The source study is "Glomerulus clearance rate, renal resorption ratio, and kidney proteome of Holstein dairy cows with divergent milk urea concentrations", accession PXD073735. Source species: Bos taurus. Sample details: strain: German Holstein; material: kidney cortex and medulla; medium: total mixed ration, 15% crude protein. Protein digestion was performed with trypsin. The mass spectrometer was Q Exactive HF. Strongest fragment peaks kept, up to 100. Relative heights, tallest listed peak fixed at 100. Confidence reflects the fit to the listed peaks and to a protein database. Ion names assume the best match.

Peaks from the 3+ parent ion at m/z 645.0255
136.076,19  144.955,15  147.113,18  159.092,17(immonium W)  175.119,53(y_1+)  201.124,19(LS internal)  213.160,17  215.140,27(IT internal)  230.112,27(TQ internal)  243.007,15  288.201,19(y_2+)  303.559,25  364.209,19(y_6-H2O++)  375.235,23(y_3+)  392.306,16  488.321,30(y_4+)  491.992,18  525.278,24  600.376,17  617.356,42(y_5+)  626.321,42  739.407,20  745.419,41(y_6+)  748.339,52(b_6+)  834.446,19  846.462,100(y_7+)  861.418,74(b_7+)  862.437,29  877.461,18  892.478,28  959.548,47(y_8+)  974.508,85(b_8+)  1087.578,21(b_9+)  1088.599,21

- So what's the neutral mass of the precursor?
  Mass (neutral) 1932.055 Da, computed as (m/z − 1.00728) × 3.

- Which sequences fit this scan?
  KGWFNDIIITQELSIR
Reliability: high, 99%

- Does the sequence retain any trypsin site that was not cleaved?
  Missed after K1; count 1.